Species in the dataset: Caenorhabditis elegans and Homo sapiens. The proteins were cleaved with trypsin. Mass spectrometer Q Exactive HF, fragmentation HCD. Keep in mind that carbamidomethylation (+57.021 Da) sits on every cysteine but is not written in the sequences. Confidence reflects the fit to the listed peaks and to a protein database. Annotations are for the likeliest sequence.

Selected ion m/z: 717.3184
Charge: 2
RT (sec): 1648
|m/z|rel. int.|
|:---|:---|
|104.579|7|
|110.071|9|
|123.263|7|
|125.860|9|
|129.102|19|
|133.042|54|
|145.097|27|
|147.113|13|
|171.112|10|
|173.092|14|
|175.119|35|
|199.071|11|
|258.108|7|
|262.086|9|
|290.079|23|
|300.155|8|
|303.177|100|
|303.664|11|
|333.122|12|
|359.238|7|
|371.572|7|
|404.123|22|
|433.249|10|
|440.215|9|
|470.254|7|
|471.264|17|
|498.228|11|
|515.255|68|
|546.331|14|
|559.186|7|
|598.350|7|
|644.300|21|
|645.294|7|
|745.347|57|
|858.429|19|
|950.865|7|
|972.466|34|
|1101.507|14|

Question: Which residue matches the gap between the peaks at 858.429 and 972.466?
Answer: It works out to 114.037, which fits asparagine (N) (residue mass 114.043).

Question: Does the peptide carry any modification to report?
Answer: No reportable modification.

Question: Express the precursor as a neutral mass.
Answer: Mass (neutral) 1432.622 Da, computed as (m/z − 1.00728) × 2.

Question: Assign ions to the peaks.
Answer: 303.177 = y2 | 515.255 = y4 | 745.347 = y6 | 133.042 = imm. C(cam) | 175.119 = y1 | 972.466 = y8 | 145.097 = a2 | 290.079 = CE internal | 404.123 = CEN internal | 644.300 = y5 | 858.429 = y7 | 173.092 = b2 | 1101.507 = y9 | 333.122 = b3 | 498.228 = y4-17 | 262.086 = CE-28 internal | 559.186 = b5-17

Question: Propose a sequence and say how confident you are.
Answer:
  TACENLTEPDQR (very high)

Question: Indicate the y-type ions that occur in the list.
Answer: y1, y2, y4, y5, y6, y7, y8 and y9.